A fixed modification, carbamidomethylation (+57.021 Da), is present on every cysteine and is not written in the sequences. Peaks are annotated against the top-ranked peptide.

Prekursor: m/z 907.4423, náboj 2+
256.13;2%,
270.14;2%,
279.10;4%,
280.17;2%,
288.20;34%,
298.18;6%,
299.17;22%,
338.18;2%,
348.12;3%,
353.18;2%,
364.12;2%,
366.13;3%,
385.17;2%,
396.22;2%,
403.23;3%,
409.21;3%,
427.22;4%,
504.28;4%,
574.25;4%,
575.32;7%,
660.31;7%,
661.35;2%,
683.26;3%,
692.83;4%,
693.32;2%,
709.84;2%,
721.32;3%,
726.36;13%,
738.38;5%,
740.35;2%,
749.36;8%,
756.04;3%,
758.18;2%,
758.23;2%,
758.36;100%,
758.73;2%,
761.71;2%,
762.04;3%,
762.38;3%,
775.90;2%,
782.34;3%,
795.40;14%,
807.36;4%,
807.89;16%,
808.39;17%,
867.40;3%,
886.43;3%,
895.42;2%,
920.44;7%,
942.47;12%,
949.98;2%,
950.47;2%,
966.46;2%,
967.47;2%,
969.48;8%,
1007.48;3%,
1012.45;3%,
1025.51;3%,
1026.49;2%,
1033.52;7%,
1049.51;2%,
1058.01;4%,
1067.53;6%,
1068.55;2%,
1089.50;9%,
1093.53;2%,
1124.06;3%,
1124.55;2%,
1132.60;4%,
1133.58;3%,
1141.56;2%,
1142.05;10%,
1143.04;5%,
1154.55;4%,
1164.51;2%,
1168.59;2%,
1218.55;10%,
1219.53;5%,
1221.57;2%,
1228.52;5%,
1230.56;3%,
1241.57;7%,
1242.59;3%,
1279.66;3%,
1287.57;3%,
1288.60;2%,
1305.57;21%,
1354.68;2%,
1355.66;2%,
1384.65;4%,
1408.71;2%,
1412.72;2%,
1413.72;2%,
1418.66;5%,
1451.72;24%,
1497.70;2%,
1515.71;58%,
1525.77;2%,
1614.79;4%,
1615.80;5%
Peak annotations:
* 280.17 = PLS-H2O internal
* 288.20 = y2
* 298.18 = PLS internal
* 299.17 = b3
* 364.12 = SEM[+15.9949] internal
* 396.22 = b4
* 403.23 = y3
* 427.22 = PLSE internal
* 504.28 = y4
* 574.25 = PLSEM[+15.9949] internal
* 575.32 = y5
* 709.84 = y12++
* 721.32 = PLSEM[+15.9949]F internal
* 726.36 = y13-CH4SO++
* 738.38 = y6
* 749.36 = y13-H2O++
* 758.36 = y13++
* 775.90 = y14-CH4SO++
* 795.40 = y7
* 807.89 = y14++
* 808.39 = y14++ isotope
* 942.47 = y8
* 1025.51 = y9-CH4SO
* 1089.50 = y9
* 1154.55 = y10-CH4SO
* 1218.55 = y10
* 1221.57 = b11-H2O
* 1287.57 = y11-H2O
* 1305.57 = y11
* 1418.66 = y12
* 1451.72 = y13-CH4SO
* 1497.70 = y13-H2O
* 1515.71 = y13
* 1614.79 = y14
* 1615.80 = y14 isotope
Peptide call: AQVPLSEM[+15.9949]FGYATDLR - 0.99
Modifications: oxidation on M8
Elemental formula: C80H124N20O26S
Calculated monoisotopic mass: 1812.8716 Da
Error: -0.9 ppm
Cleavages seen: 13 of 15
Observed mass: 1812.870 Da
Residues the ladder does not order: A1-Q2, L15-R16
Probably co-isolated: YGGEEFVIIM[+15.9949]PETDAK [z=2] - y6 660.31, b6 683.26, b7 782.34, b8 895.42, y8 920.44, y9 1033.52, y10 1132.60, y11 1279.66, y12 1408.71

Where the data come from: Peptides were generated by digestion with trypsin. The measurements used Orbitrap Exploris 480 as the mass spectrometer and HCD for fragmentation.